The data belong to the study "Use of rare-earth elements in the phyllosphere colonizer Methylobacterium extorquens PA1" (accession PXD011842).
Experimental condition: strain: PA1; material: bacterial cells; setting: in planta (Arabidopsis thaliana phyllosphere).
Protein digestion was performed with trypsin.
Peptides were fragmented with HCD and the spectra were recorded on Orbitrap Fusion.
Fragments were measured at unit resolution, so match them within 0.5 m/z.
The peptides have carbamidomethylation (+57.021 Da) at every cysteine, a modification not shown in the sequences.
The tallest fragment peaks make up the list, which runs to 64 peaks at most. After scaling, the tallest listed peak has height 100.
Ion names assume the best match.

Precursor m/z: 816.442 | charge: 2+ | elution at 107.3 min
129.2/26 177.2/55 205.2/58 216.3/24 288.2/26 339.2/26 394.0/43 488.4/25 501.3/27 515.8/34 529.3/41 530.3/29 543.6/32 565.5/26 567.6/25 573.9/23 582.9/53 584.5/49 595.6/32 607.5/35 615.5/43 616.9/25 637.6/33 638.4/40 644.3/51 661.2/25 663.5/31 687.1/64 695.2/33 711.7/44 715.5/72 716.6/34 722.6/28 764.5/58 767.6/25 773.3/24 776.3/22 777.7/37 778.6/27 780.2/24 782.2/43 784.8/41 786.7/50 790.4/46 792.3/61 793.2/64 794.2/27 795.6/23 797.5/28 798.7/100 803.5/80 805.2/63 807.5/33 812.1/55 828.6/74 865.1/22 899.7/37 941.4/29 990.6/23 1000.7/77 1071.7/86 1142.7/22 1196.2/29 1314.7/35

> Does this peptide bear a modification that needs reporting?
No reportable modification.

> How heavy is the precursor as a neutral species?
Applying (m/z − 1.00728) × 2 yields 1630.869 Da.

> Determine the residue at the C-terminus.
R (arginine).

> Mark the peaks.
177.2 [a2], 205.2 [b2], 288.2 [y2], 529.3 [y4], 644.3 [y5], 715.5 [y6], 716.6 [y6 iso1], 807.5 [precursor-H2O++], 828.6 [y7], 899.7 [y8], 1000.7 [y9], 1071.7 [y10], 1142.7 [y11], 1314.7 [y13]

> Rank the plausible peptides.
#1 GFLDGAATAIADQLLR (firm, 99%)

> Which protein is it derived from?
AI-2E family transporter (TK0001_0748, A0A2N9AJJ9), residues 537 to 552; number of other genes with the same peptide: 1.

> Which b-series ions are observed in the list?
b2.